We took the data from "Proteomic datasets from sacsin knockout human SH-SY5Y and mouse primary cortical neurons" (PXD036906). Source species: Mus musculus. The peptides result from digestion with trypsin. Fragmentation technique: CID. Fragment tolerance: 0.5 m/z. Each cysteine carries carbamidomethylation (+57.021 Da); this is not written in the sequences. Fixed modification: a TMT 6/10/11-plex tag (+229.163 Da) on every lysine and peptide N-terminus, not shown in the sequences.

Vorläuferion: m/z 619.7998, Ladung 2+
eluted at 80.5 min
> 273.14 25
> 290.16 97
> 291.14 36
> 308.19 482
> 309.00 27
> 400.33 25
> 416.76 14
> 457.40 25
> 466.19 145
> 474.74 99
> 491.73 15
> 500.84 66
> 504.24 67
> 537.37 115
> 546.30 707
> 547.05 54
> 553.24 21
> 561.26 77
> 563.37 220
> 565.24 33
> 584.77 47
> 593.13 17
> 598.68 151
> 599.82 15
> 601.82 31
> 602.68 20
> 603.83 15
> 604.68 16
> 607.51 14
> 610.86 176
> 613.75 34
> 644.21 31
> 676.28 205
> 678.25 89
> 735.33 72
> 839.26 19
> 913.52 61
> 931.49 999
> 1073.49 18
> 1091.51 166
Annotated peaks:
308.19 y2
504.24 y4
561.26 y5
676.28 y6
400.33 b2
563.37 b3
678.25 b4
735.33 b5
931.49 b7
1091.51 b8
290.16 y2-H2O
913.52 b7-H2O
610.86 precursor-H2O^2
Match: GLYDGPVCE
Probability correct: 99%
Elemental formula: C51[13C]4H84N11[15N]O18S
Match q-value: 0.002
From protein: Dihydropyrimidinase-related protein 2 (Dpysl2, O08553)
Measured neutral mass: 1237.585 Da
Order taken from the database: G1-L2, P6-V7